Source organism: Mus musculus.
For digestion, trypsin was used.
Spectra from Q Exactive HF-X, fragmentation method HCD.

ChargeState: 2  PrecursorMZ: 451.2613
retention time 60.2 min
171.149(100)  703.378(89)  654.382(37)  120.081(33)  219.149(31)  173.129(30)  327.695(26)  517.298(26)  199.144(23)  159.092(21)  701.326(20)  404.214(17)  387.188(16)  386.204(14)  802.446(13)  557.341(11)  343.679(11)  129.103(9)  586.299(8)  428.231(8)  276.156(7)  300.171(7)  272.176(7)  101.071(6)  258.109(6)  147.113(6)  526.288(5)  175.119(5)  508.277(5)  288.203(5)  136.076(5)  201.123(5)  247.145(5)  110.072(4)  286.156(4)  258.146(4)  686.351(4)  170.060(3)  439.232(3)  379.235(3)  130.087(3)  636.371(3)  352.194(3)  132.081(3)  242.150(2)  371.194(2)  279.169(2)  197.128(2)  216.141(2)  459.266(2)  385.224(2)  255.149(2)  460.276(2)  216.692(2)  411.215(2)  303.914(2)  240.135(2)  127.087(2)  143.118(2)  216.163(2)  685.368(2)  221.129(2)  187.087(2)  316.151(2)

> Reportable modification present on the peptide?
No reportable modification.

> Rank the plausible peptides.
VVWLQEK
Confidence: secure

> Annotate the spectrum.
immonium Q = 101.071; y1-18 = 129.103; y1-17 = 130.087; y1 = 147.113; immonium W = 159.092; a2 = 171.149; b2 = 199.144; internal LQ = 242.150; internal QE = 258.109; y2-18 = 258.146; internal WL-28 = 272.176; y2 = 276.156; internal VW = 286.156; internal WL = 300.171; y5-17^2 = 343.679; y5^2 = 352.194; internal LQE = 371.194; b3 = 385.224; y3-18 = 386.204; y3-17 = 387.188; y3 = 404.214; internal WLQ = 428.231; y4 = 517.298; y5-18 = 685.368; y5-17 = 686.351; y5 = 703.378; y6 = 802.446
Apparently also in the isolation window: SLDFYTR/2 at m/z 451.23, with y1 = 175.119; b2 = 201.123; b3 = 316.151; y3 = 439.232; y4 = 586.299; y5 = 701.326